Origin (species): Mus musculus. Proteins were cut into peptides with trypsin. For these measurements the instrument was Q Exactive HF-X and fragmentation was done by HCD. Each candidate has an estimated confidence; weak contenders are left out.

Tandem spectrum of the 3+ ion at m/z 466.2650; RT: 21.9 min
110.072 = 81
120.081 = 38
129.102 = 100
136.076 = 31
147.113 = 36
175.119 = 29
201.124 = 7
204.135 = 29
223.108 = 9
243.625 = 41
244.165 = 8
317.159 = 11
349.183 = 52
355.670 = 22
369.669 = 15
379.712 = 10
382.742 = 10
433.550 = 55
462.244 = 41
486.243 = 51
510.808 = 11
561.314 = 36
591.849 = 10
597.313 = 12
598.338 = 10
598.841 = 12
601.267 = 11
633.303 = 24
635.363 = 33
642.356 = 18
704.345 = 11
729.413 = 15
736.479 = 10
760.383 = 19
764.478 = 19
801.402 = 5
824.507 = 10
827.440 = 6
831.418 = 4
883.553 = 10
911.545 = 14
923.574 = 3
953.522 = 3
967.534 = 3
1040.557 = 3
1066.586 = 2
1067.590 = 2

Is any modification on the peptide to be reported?
No, nothing to report.

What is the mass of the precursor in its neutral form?
Neutral mass = 3 × (m/z − 1.00728) = 1395.773 Da.

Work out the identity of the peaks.
y1 +R at 175.12; y3 +SS at 349.18; y4 +H at 486.24; y4(2+) at 243.63; y5(2+) +F at 317.16; y6 +A at 704.35; y7 +P at 801.40; y11(2+) at 642.36; b7 at 764.48; b7(2+) at 382.74; b8 +F at 911.55; a7 at 736.48; a8 at 883.55; immonium H at 110.07; immonium F at 120.08

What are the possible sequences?
LKRPTPAFHSSR
Certainty: secure